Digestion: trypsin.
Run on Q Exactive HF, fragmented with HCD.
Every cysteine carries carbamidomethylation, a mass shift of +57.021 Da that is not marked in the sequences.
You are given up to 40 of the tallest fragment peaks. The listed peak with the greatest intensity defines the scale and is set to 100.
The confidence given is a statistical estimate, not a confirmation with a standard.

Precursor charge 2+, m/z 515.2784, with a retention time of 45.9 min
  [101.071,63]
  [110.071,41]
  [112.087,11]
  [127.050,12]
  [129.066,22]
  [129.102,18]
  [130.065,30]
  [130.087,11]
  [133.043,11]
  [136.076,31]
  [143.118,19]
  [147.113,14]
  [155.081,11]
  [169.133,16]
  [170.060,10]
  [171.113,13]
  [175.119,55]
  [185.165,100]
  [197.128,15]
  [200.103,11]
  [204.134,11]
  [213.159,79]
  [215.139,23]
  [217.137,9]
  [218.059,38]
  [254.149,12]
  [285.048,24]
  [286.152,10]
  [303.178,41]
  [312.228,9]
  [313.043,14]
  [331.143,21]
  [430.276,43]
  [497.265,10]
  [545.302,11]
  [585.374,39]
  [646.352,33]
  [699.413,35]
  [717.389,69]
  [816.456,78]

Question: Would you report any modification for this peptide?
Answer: Nope.

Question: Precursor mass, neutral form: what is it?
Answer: The expression (m/z − 1.00728) × 2 evaluates to 1028.542 Da.

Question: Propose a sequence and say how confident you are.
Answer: CGINPVTLR
Reliability: confident

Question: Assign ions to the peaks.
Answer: 175.119: y1; 585.374: y5; 218.059: b2; 699.413: y6; 331.143: b3; 133.043: a1; 112.087: imm. R-NH3

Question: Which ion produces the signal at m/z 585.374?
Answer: That's y5 at m/z 585.374, in other words the last 5 residues (PVTLR), charge 1+.